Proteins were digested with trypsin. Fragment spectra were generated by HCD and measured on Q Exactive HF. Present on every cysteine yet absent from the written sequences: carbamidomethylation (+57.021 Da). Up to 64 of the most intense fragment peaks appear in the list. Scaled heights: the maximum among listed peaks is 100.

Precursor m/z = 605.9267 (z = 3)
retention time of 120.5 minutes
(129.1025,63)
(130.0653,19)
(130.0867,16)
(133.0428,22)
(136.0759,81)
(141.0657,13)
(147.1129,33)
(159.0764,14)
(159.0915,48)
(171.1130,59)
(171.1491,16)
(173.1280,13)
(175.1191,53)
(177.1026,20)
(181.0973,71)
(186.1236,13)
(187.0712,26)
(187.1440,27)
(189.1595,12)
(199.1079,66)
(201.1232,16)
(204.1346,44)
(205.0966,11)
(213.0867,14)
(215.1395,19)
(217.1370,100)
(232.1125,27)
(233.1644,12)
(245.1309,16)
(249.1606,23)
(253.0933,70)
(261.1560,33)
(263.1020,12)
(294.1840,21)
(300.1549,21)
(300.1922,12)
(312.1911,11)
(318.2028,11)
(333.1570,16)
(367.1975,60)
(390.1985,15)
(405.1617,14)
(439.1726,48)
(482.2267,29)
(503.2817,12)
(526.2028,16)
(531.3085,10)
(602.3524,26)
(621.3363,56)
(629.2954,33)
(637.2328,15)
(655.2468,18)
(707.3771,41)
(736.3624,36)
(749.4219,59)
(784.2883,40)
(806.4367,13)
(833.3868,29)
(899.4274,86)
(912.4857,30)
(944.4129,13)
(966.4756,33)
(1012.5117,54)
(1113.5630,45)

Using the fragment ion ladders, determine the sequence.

Given a precursor m/z of 605.9267 and a charge of 3+, the neutral mass equals 1814.758 Da.

y ions in order from the C-terminus, measured from water plus a proton (19.018):
y1 147.1129: +128.0951 = K
y2 204.1346: +57.0217 = G
y3 367.1975: +163.0629 = Y
y4 482.2267: +115.0292 = D
y5 629.2954: +147.0687 = F
y7 833.3868: +204.0914 = possibly F + G
From the final y ion to the full peptide (MH+): 982.38 = a gap (residues unknown)

Starting from a proton (1.007), the b series reads from the N-terminus:
b2 253.0933: +252.0860 = possibly D + H
b3 439.1726: +186.0793 = W
b4 526.2028: +87.0302 = S
b5 655.2468: +129.0440 = E
b6 784.2883: +129.0415 = E

Joining the ladders at b 784.2883 and y 833.3868: 199.10 = possibly A + Q

Together the steps give [252.0860 Da]WSEE[199.10 Da][204.0914 Da]FDYGK, with each open stretch written as its mass.

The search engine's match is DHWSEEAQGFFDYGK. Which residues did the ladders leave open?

DH accounts for the 252.0860 gap (calc. 252.086).
AQ accounts for the 199.10 gap (calc. 199.096).
GF accounts for the 204.0914 gap (calc. 204.090).
Its calculated mass is 1814.754 Da, and the precursor gives 1814.758.

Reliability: very high, 99%
Labelled peaks: y1 (147.11), y2 (204.13), y3 (367.20), y4 (482.23), y5 (629.30), y7 (833.39), b2 (253.09), b3 (439.17), b4 (526.20), b5 (655.25), b6 (784.29), y1-H2O (129.10), y1-NH3 (130.09), y2-H2O (186.12), y8-NH3 (944.41), b5-H2O (637.23), internal QGF (333.16), imm(Y) (136.08), imm(W) (159.09)